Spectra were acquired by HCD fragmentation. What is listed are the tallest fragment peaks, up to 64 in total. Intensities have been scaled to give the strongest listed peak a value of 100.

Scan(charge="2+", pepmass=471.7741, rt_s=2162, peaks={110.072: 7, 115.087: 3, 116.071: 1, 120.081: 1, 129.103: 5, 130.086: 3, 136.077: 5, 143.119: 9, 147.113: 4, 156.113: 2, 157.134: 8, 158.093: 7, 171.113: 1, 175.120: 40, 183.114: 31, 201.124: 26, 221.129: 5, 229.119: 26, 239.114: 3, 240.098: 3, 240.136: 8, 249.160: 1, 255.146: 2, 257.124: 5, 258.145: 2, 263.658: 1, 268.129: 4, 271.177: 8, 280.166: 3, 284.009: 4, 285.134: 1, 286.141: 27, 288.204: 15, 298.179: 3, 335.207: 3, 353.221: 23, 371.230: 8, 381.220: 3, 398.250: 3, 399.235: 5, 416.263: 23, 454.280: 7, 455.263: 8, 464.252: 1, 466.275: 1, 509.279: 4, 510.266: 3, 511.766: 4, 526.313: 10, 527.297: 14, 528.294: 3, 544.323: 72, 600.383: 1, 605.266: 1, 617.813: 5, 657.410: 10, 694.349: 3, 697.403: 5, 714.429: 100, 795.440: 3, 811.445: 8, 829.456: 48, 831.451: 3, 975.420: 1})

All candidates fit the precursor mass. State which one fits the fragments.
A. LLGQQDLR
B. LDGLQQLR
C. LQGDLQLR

LDGLQQLR, choice B. The b and y ion matches total 3 for A, 9 for B and 4 for C.

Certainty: near certain, 99%
Annotation:
ion	m/z
y1	175.120
y2	288.204
y3	416.263
y4	544.323
y5	657.410
y6	714.429
y7	829.456
b2	229.119
b3	286.141
y1-17	158.093
y2-17	271.177
y3-18	398.250
y3-17	399.235
y4-18	526.313
y4-17	527.297
y6-17	697.403
y7-18	811.445
b3-18	268.129
b5-18	509.279
a2	201.124
a3	258.145
internal GL-28	143.119
internal GL	171.113
internal QQ	257.124